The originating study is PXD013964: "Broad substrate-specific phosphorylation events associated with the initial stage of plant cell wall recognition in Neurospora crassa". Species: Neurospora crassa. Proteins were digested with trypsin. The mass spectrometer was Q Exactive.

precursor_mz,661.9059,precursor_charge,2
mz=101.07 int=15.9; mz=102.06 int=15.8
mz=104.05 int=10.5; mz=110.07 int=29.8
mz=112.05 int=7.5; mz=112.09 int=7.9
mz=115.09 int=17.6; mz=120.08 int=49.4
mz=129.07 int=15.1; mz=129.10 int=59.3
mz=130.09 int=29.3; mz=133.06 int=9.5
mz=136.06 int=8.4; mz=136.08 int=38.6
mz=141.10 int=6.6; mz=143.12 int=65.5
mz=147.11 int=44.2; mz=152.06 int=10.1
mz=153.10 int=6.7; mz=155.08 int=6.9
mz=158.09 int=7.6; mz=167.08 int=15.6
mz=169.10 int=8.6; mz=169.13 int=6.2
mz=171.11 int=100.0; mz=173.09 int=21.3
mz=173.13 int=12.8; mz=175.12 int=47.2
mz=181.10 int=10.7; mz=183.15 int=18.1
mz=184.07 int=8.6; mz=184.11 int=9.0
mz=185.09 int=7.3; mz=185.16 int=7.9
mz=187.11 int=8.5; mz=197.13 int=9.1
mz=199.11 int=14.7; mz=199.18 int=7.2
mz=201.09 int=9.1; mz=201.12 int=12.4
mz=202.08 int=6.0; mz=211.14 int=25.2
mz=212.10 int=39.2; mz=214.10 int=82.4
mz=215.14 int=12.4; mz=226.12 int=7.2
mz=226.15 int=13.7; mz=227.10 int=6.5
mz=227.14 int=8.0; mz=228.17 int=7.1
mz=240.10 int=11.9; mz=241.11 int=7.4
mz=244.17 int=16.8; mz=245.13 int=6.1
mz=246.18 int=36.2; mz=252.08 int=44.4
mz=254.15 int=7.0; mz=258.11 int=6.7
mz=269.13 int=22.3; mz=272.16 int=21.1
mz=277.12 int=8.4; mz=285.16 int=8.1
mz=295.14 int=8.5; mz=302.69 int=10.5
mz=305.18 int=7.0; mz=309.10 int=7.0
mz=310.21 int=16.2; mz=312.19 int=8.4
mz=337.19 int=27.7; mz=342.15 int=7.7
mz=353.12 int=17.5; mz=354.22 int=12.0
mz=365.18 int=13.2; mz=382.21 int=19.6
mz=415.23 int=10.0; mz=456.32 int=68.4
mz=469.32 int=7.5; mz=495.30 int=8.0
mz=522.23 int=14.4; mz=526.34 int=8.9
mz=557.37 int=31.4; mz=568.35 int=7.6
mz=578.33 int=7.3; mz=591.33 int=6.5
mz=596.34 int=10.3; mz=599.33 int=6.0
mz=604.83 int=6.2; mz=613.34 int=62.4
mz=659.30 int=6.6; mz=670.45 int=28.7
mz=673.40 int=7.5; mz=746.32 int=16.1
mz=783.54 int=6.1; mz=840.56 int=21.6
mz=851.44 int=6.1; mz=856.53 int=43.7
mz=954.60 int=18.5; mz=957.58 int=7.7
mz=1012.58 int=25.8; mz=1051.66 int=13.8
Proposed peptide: VATPNGLITPIVK
Confidence: almost certain
Other contenders: none in contention
Modifications: none
Elemental formula: C61H107N15O17
Error: +0.2 ppm
Cleavages seen: 10 of 12
Protein's organism: Neurospora crassa
Observed mass: 1321.797 Da
Stretches of unproven order: V1-A2, P10-I11
Labelled peaks:
y1-H2O 129.10
y1-NH3 130.09
a2 143.12
y1 147.11
b2-H2O 153.10
b2 171.11
y2-H2O 228.17
a3 244.17
y2 246.18
b3-H2O 254.15
internal PNG 269.13
b3 272.16
internal NGL 285.16
internal PIV 310.21
internal ITP 312.19
internal PNGL 382.21
y4 456.32
internal PNGLI 495.30
y10++ 526.34
y5 557.37
internal PNGLIT 596.34
y6 670.45
y7 783.54
y8 840.56
y9 954.60
y10 1051.66